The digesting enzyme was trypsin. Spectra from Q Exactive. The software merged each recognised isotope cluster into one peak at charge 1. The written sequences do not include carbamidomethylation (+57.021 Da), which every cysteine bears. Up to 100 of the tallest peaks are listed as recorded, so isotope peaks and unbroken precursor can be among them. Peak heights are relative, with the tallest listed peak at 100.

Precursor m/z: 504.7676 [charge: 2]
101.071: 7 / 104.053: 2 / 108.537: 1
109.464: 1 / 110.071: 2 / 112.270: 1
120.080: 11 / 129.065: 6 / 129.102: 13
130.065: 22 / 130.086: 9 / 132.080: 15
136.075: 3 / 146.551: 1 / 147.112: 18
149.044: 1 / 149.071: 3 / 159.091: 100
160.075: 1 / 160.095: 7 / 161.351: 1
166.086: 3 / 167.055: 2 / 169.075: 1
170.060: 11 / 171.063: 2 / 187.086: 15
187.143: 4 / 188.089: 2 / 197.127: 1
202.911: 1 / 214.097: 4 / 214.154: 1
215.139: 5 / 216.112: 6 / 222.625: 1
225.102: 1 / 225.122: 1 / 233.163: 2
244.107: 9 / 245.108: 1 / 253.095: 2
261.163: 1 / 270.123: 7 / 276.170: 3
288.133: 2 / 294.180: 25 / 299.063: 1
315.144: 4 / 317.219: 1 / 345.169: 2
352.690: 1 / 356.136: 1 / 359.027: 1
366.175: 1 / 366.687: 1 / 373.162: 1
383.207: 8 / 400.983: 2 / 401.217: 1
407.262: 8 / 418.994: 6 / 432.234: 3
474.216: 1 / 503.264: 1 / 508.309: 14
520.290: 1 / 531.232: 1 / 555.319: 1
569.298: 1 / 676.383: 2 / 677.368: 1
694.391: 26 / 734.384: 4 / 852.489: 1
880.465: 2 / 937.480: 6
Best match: AGWWTLFK (prob. 99%)
PTMs: none; Intensity explained: 70%; Bond coverage: 7 of 7; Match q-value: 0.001; Measured neutral mass: 1007.521 Da; Stretches of unproven order: none
Interpreted peaks:
  101.071 a2
  120.080 immonium F
  129.065 b2
  129.102 y1-H2O
  130.086 y1-NH3
  147.112 y1
  159.091 immonium W
  160.095 immonium W M+1
  187.143 TL-CO internal
  197.127 TL-H2O internal
  215.139 TL internal
  216.112 GW-CO internal
  244.107 GW internal
  245.108 GW internal M+1
  270.123 WT-H2O internal
  276.170 y2-H2O
  288.133 WT internal
  294.180 y2
  315.144 b3
  345.169 WW-CO internal
  373.162 WW internal
  383.207 WTL-H2O internal
  401.217 WTL internal
  407.262 y3
  508.309 y4
  531.232 GWWT internal
  676.383 y5-H2O
  677.368 y5-NH3
  694.391 y5
  880.465 y6
  937.480 y7